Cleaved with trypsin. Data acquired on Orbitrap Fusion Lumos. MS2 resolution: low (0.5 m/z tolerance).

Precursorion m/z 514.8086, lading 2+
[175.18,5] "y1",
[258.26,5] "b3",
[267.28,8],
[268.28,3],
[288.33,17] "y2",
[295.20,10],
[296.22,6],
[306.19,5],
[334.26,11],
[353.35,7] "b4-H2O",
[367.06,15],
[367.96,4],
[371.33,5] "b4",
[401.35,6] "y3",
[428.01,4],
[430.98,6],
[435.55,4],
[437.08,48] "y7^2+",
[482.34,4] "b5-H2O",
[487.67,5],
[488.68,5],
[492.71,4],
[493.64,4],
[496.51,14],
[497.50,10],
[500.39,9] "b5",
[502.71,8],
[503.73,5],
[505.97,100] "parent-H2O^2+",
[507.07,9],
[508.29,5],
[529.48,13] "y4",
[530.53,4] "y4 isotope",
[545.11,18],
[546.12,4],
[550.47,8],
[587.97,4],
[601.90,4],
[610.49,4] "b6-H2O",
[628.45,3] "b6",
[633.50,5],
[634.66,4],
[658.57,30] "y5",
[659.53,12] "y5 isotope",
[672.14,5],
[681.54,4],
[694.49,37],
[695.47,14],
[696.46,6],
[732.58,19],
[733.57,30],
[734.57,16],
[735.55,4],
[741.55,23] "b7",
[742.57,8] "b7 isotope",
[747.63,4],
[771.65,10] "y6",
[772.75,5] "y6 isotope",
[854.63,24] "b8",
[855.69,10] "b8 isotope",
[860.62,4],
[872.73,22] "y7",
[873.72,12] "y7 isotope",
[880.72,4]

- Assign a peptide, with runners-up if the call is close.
  1) GVTLEQLLR (confidence 0.99)

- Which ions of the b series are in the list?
  b3, b4, b5, b6, b7 and b8.